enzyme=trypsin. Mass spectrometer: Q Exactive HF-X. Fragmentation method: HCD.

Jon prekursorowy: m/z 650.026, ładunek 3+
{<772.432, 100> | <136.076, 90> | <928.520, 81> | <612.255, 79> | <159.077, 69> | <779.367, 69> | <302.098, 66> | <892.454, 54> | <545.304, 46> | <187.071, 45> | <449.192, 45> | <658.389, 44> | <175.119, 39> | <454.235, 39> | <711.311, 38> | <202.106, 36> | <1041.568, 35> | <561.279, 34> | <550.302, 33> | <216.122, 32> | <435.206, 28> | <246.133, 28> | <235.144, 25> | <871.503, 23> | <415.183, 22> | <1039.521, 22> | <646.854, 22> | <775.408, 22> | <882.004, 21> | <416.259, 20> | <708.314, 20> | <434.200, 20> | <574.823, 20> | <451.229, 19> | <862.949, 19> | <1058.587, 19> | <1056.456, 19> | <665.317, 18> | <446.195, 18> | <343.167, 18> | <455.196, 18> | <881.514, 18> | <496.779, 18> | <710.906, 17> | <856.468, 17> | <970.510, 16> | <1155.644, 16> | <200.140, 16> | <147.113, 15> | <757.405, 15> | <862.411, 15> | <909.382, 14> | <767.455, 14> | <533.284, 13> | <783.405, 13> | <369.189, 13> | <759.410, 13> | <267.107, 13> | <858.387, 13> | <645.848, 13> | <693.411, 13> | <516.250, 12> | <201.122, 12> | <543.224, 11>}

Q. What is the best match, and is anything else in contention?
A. DADLLKHNLGVNLEQLR
How sure: 0.99
Alternative assignments: none in contention

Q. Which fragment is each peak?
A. 159.077 a(2), 175.119 y(1), 187.071 b(2), 302.098 b(3), 415.183 b(4), 416.259 y(3), 454.235 b(8)^2, 545.304 y(4), 645.848 b(12)^2, 646.854 y(11)^2, 658.389 y(5), 710.906 y(12)^2, 767.455 y(13)^2, 772.432 y(6), 775.408 b(7)-H2O, 871.503 y(7), 928.520 y(8), 1155.644 y(10)
Probably mixed in: RGM[+15.9949]SIM[+15.9949]NSFINDVFER, 3+, precursor 649.97. Ions: 451.229 y(3), 550.302 y(4), 561.279 b(5), 708.314 b(6), 779.367 y(6), 892.454 y(7), 1039.521 y(8), 1056.456 b(9)